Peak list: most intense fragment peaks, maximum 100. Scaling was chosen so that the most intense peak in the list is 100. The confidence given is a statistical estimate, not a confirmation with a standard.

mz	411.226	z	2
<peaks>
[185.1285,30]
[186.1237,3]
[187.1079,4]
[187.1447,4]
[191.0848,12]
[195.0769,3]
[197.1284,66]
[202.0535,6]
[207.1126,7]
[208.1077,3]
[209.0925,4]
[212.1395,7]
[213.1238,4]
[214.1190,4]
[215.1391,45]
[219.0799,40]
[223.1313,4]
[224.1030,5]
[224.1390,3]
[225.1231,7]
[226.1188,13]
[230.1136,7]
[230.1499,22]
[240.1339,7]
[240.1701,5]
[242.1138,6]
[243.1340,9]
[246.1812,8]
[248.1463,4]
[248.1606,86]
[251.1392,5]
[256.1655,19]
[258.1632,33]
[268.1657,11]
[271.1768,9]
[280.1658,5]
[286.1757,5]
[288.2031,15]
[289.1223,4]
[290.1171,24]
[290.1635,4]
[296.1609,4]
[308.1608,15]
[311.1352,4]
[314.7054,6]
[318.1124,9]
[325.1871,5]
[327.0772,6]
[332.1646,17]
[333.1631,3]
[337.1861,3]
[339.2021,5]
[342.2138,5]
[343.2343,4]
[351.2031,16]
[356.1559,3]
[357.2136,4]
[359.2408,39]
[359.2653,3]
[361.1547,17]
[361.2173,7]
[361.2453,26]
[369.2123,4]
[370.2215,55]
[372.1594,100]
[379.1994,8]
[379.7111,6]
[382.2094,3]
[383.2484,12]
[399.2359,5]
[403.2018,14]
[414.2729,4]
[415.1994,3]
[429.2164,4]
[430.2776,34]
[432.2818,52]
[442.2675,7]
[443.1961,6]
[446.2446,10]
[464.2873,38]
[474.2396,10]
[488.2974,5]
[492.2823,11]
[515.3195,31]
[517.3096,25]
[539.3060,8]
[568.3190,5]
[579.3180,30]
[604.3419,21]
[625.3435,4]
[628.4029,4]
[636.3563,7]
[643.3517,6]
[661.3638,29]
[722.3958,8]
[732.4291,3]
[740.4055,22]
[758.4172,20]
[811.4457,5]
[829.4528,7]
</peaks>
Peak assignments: 248.1606 = y2 +TK | 361.2453 = y3 +L | 432.2818 = y4 +A | 579.3180 = y5 +M(ox) | 290.1635 = y5 2+ | 243.1340 = b2 +EL | 230.1499 = y2-H2O | 343.2343 = y3-H2O | 414.2729 = y4-H2O | 515.3195 = y5-CH4SO | 258.1632 = y5-CH4SO 2+ | 628.4029 = y6-CH4SO | 225.1231 = b2-H2O | 372.1594 = b3-H2O | 443.1961 = b4-H2O | 215.1391 = a2 | 268.1657 = internal ALT-H2O | 286.1757 = internal ALT | 332.1646 = internal LM(ox)A
First choice: ELM(ox)ALTK
Confidence: 95%
PTMs: oxidation on M3
Theoretical neutral mass: 820.4364 Da
Backbone bonds with an ion: 4 of 6
From protein: Phytoene desaturase (CT0807, Q8KE83)
Location: 364-370
Species: Chlorobaculum tepidum
Neutral mass: 820.437 Da

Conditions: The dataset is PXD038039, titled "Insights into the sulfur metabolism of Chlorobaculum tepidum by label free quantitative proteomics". The sample was obtained from Chlorobaculum tepidum TLS. Recorded for this sample: material: extracellular sulfur globules; time: 40 hours post incubation. The sample was digested using trypsin. Fragmentation mode: HCD.